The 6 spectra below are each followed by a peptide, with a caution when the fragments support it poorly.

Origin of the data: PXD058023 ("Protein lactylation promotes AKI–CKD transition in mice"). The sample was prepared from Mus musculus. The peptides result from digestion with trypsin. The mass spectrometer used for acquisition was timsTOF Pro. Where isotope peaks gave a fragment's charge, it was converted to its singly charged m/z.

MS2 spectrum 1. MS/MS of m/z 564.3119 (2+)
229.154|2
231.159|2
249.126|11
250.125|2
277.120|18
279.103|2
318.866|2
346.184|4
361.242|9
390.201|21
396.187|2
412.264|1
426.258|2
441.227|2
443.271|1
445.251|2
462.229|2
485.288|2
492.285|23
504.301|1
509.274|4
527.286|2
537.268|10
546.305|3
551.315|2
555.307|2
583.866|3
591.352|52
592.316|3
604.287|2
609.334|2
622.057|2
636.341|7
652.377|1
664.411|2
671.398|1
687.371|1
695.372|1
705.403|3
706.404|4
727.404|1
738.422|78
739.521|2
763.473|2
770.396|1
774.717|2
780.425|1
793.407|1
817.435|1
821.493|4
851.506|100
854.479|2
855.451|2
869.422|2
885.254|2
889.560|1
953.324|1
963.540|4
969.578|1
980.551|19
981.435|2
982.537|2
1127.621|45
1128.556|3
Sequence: FELFVMK[hydroxyisobutyryl]K (fair, 70%); alternatively FELFVMKK[hydroxyisobutyryl] (speculative, 20%)
Positional isomers that this scan does not fully resolve.
Fragment assignments under the best match:
229.154|2 = ?
231.159|2 = ?
249.126|11 = a2
250.125|2 = ?
277.120|18 = b2
279.103|2 = ?
318.866|2 = ?
346.184|4 = ?
361.242|9 = y2
390.201|21 = b3
396.187|2 = ?
412.264|1 = ?
426.258|2 = y6++
441.227|2 = ?
443.271|1 = ?
445.251|2 = int(VMK[hydroxyisobutyryl])
462.229|2 = ?
485.288|2 = ?
492.285|23 = y3
504.301|1 = ?
509.274|4 = a4
527.286|2 = ?
537.268|10 = b4
546.305|3 = ?
551.315|2 = ?
555.307|2 = precursor-H2O++
583.866|3 = ?
591.352|52 = y4
592.316|3 = int(FVMK[hydroxyisobutyryl])
604.287|2 = ?
609.334|2 = ?
622.057|2 = ?
636.341|7 = b5
652.377|1 = ?
664.411|2 = ?
671.398|1 = ?
687.371|1 = ?
695.372|1 = ?
705.403|3 = ?
706.404|4 = ?
727.404|1 = ?
738.422|78 = y5
739.521|2 = ?
763.473|2 = ?
770.396|1 = ?
774.717|2 = ?
780.425|1 = ?
793.407|1 = ?
817.435|1 = ?
821.493|4 = ?
851.506|100 = y6
854.479|2 = ?
855.451|2 = ?
869.422|2 = ?
885.254|2 = ?
889.560|1 = ?
953.324|1 = ?
963.540|4 = y7-NH3
969.578|1 = ?
980.551|19 = y7
981.435|2 = ?
982.537|2 = ?
1127.621|45 = precursor
1128.556|3 = ?

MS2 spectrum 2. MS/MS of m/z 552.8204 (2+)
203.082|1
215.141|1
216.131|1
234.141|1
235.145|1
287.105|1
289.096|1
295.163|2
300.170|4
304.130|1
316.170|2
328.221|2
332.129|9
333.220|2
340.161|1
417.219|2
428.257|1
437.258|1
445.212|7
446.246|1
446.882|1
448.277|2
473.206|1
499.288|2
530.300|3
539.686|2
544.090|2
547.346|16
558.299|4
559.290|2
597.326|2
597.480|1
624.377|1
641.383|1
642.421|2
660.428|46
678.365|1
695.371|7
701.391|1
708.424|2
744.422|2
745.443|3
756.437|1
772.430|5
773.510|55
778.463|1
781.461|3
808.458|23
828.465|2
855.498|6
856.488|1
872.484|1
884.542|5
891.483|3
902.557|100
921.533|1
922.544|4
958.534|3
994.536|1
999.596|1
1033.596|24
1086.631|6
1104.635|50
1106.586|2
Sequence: AMELLK[hydroxyisobutyryl]VSK (good, 90%)
Elemental formula: C49H89N11O15S
Calculated mass: 1103.6260 Da
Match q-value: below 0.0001
Fragment assignments:
203.082|1 = b2
215.141|1 = ?
216.131|1 = y2-H2O
234.141|1 = y2
235.145|1 = ?
287.105|1 = ?
289.096|1 = ?
295.163|2 = ?
300.170|4 = ?
304.130|1 = a3
316.170|2 = ?
328.221|2 = int(LK[hydroxyisobutyryl])
332.129|9 = b3
333.220|2 = ?
340.161|1 = ?
417.219|2 = a4
428.257|1 = ?
437.258|1 = ?
445.212|7 = b4
446.246|1 = ?
446.882|1 = ?
448.277|2 = ?
473.206|1 = ?
499.288|2 = ?
530.300|3 = a5
539.686|2 = ?
544.090|2 = ?
547.346|16 = y4
558.299|4 = b5
559.290|2 = ?
597.326|2 = ?
597.480|1 = ?
624.377|1 = ?
641.383|1 = ?
642.421|2 = y5-H2O
660.428|46 = y5
678.365|1 = ?
695.371|7 = ?
701.391|1 = ?
708.424|2 = ?
744.422|2 = ?
745.443|3 = ?
756.437|1 = ?
772.430|5 = b6
773.510|55 = y6
778.463|1 = ?
781.461|3 = ?
808.458|23 = ?
828.465|2 = ?
855.498|6 = ?
856.488|1 = ?
872.484|1 = ?
884.542|5 = y7-H2O
891.483|3 = ?
902.557|100 = y7
921.533|1 = ?
922.544|4 = ?
958.534|3 = b8
994.536|1 = ?
999.596|1 = ?
1033.596|24 = y8
1086.631|6 = ?
1104.635|50 = precursor
1106.586|2 = ?

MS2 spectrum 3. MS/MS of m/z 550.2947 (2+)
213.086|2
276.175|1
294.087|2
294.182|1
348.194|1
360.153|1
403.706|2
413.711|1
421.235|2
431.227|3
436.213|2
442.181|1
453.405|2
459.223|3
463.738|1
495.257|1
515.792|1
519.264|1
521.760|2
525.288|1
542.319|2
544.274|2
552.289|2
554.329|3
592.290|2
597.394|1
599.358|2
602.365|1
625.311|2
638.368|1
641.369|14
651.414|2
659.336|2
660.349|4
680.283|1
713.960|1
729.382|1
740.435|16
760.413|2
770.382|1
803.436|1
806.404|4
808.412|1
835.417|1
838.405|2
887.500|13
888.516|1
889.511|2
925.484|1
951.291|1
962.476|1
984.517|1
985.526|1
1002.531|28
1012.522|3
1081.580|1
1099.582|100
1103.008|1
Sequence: PDFVSLFFK (firm, 99%)
Elemental formula: C56H78N10O13
Calculated mass: 1098.5750 Da
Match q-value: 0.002
Fragment assignments:
213.086|2 = b2
276.175|1 = ?
294.087|2 = ?
294.182|1 = y2
348.194|1 = ?
360.153|1 = b3
403.706|2 = ?
413.711|1 = ?
421.235|2 = ?
431.227|3 = a4
436.213|2 = ?
442.181|1 = ?
453.405|2 = ?
459.223|3 = b4
463.738|1 = ?
495.257|1 = int(SLFF)
515.792|1 = ?
519.264|1 = ?
521.760|2 = ?
525.288|1 = ?
542.319|2 = ?
544.274|2 = ?
552.289|2 = ?
554.329|3 = y4
592.290|2 = ?
597.394|1 = ?
599.358|2 = ?
602.365|1 = ?
625.311|2 = ?
638.368|1 = ?
641.369|14 = y5
651.414|2 = ?
659.336|2 = b6
660.349|4 = ?
680.283|1 = ?
713.960|1 = ?
729.382|1 = ?
740.435|16 = y6
760.413|2 = ?
770.382|1 = ?
803.436|1 = ?
806.404|4 = b7
808.412|1 = ?
835.417|1 = ?
838.405|2 = ?
887.500|13 = y7
888.516|1 = ?
889.511|2 = ?
925.484|1 = ?
951.291|1 = ?
962.476|1 = ?
984.517|1 = y8-H2O
985.526|1 = y8-H2O 13C
1002.531|28 = y8
1012.522|3 = ?
1081.580|1 = ?
1099.582|100 = precursor
1103.008|1 = ?

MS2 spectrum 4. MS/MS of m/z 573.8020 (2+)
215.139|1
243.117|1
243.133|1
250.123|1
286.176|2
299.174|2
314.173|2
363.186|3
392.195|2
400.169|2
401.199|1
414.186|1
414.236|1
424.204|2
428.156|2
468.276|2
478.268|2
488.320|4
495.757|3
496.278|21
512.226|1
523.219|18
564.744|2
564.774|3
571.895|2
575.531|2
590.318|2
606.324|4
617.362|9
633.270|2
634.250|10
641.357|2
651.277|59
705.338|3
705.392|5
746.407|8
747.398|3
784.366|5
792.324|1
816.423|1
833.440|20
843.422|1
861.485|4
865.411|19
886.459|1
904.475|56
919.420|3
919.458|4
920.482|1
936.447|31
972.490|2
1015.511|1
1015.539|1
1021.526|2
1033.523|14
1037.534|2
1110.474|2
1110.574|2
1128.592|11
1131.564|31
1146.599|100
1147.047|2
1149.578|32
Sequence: LEASEEK[hydroxyisobutyryl]VR (good, 90%)
Elemental formula: C48H83N13O19
Calculated mass: 1145.5928 Da
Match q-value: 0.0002
Fragment assignments:
215.139|1 = a2
243.117|1 = ?
243.133|1 = b2
250.123|1 = ?
286.176|2 = a3
299.174|2 = ?
314.173|2 = b3
363.186|3 = ?
392.195|2 = ?
400.169|2 = ?
401.199|1 = b4
414.186|1 = ?
414.236|1 = ?
424.204|2 = ?
428.156|2 = ?
468.276|2 = ?
478.268|2 = ?
488.320|4 = y3
495.757|3 = ?
496.278|21 = ?
512.226|1 = ?
523.219|18 = ?
564.744|2 = ?
564.774|3 = ?
571.895|2 = ?
575.531|2 = ?
590.318|2 = ?
606.324|4 = ?
617.362|9 = y4
633.270|2 = ?
634.250|10 = ?
641.357|2 = ?
651.277|59 = ?
705.338|3 = ?
705.392|5 = ?
746.407|8 = y5
747.398|3 = ?
784.366|5 = ?
792.324|1 = ?
816.423|1 = ?
833.440|20 = y6
843.422|1 = ?
861.485|4 = ?
865.411|19 = ?
886.459|1 = y7-H2O
904.475|56 = y7
919.420|3 = ?
919.458|4 = ?
920.482|1 = ?
936.447|31 = ?
972.490|2 = b8
1015.511|1 = y8-H2O
1015.539|1 = ?
1021.526|2 = ?
1033.523|14 = y8
1037.534|2 = ?
1110.474|2 = ?
1110.574|2 = ?
1128.592|11 = ?
1131.564|31 = ?
1146.599|100 = precursor
1147.047|2 = ?
1149.578|32 = ?

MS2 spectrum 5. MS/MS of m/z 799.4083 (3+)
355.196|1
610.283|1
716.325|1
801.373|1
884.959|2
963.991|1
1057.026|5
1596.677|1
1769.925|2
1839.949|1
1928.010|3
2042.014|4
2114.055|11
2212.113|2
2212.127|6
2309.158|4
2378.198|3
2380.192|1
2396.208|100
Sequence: SPVADSAGWVDVDKETLQHK[hydroxyisobutyryl]K (speculative, 20%); alternatively SPVADSAGWVDVDK[hydroxyisobutyryl]ETLQHKK (speculative, 15%); alternatively something else (fair, 65%)
Positional isomers that this scan does not fully resolve.
Fragment assignments under the best match:
355.196|1 = b4
610.283|1 = b7-H2O
716.325|1 = ?
801.373|1 = ?
884.959|2 = y14++
963.991|1 = y16++
1057.026|5 = y18++
1596.677|1 = ?
1769.925|2 = ?
1839.949|1 = y15
1928.010|3 = ?
2042.014|4 = y17
2114.055|11 = ?
2212.113|2 = ?
2212.127|6 = y19
2309.158|4 = y20
2378.198|3 = ?
2380.192|1 = ?
2396.208|100 = precursor

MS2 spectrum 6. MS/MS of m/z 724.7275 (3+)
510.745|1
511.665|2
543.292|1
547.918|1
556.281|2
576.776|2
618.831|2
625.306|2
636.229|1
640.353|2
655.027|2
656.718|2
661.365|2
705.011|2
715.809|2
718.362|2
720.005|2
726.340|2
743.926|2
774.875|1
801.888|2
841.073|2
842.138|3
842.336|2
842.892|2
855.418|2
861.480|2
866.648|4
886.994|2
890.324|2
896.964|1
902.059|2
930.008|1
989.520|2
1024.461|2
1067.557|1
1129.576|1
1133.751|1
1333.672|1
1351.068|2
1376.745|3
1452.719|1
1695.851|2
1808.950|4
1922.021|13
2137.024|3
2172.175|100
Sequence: HLLLGDFPK[hydroxyisobutyryl]EIHFHVQR (speculative, 35%); alternatively something else (fair, 65%)
Fragment assignments:
510.745|1 = ?
511.665|2 = ?
543.292|1 = ?
547.918|1 = ?
556.281|2 = ?
576.776|2 = ?
618.831|2 = b10++
625.306|2 = ?
636.229|1 = ?
640.353|2 = y9++
655.027|2 = ?
656.718|2 = ?
661.365|2 = ?
705.011|2 = ?
715.809|2 = ?
718.362|2 = ?
720.005|2 = ?
726.340|2 = ?
743.926|2 = ?
774.875|1 = ?
801.888|2 = ?
841.073|2 = ?
842.138|3 = ?
842.336|2 = ?
842.892|2 = ?
855.418|2 = ?
861.480|2 = ?
866.648|4 = ?
886.994|2 = ?
890.324|2 = ?
896.964|1 = ?
902.059|2 = ?
930.008|1 = ?
989.520|2 = ?
1024.461|2 = ?
1067.557|1 = ?
1129.576|1 = ?
1133.751|1 = ?
1333.672|1 = ?
1351.068|2 = ?
1376.745|3 = y10
1452.719|1 = ?
1695.851|2 = y13
1808.950|4 = y14
1922.021|13 = y15
2137.024|3 = ?
2172.175|100 = precursor